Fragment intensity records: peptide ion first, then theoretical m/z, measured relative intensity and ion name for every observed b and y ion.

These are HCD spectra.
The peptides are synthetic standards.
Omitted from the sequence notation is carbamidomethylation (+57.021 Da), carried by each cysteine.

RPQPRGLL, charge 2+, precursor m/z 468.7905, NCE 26
132.102	31	y1
245.186	5	y2
254.161	16	b2
318.190	52	b5^2
346.701	18	b6^2
382.220	25	b3
390.740	28	y7^2
403.243	39	b7^2
555.361	10	y5
683.420	7	y6
780.473	100	y7

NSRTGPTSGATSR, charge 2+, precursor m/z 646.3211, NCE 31
175.119	100	y1
202.082	30	b2
358.183	53	b3
459.231	39	b4
491.257	31	y5
516.253	33	b5
679.337	28	y7
776.390	64	y8
833.411	76	y9
929.444	38	b10
934.459	87	y10
1030.491	39	b11
1117.523	36	b12

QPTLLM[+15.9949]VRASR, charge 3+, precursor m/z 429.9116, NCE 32
175.119	21	y1
226.119	2	b2
245.148	2	y4^2
262.151	2	y2
294.682	13	y5^2
333.188	10	y3
368.200	27	y6^2
424.742	100	y7^2
481.284	40	y8^2
531.808	69	y9^2
557.308	4	b10^2
580.334	5	y10^2
700.370	1	b6
735.393	1	y6